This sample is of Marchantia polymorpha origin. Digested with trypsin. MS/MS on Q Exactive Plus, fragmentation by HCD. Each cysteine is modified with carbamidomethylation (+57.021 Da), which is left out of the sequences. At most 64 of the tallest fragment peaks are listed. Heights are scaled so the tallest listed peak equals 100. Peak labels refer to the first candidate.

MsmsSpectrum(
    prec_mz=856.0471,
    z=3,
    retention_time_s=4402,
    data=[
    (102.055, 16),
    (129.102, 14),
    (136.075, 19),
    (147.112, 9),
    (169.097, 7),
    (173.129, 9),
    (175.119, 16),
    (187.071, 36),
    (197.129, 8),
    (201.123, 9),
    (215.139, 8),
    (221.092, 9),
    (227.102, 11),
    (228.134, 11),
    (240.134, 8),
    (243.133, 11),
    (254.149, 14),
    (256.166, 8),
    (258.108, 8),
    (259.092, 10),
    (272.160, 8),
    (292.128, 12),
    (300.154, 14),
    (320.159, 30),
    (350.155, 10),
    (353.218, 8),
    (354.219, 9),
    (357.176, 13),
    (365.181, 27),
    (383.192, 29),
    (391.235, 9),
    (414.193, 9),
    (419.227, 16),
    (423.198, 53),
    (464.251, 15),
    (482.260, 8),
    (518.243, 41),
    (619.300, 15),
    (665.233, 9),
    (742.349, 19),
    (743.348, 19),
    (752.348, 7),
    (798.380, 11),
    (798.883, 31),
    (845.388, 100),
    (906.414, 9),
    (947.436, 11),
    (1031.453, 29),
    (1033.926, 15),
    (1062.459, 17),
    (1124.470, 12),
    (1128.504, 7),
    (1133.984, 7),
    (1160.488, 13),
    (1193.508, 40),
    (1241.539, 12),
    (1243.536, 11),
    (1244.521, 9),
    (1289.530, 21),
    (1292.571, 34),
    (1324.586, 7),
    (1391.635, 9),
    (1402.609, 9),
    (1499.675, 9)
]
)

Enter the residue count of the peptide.
Residue count: 23.

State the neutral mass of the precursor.
2565.119 Da = 3 × (m/z − 1.00728).

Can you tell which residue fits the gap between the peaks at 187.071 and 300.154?
Here the gap is 113.083, a match for leucine or isoleucine (L/I) with its residue mass of 113.084.

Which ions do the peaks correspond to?
y3+ +HGH	350.155
y5+ +PA	518.243
y6+ +T	619.300
y8+ +PE	845.388
y8++	423.198
y10+ +GE	1031.453
y11+ +E	1160.488
y12+ +E	1289.530
y13+ +I	1402.609
y18++	1033.926
y20++ +TV	1133.984
b2+ +EG	187.071
b3+ +I	300.154
y8-H2O++	414.193
b4-H2O+	383.192
b5-H2O+	482.260
a1+	102.055
a3+	272.160
PA internal	169.097
TV-CO internal	173.129
IT-H2O internal	197.129
TV internal	201.123
IT internal	215.139
EP internal	227.102
EI internal	243.133
QE internal	258.108
EE internal	259.092
YQ internal	292.128
imm Y	136.075

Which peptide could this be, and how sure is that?
1. EGITVDEYQEIEEGEPETPAHGH - almost certain

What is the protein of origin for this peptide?
Cystinosin homolog (AXG93_3810s1010, A0A176VE14), residues 251 to 273.

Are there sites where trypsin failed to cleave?
It has none.

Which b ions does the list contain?
b2 and b3.

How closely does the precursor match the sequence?
Using the theoretical m/z of 856.0454, one obtains an error of +2.0 ppm.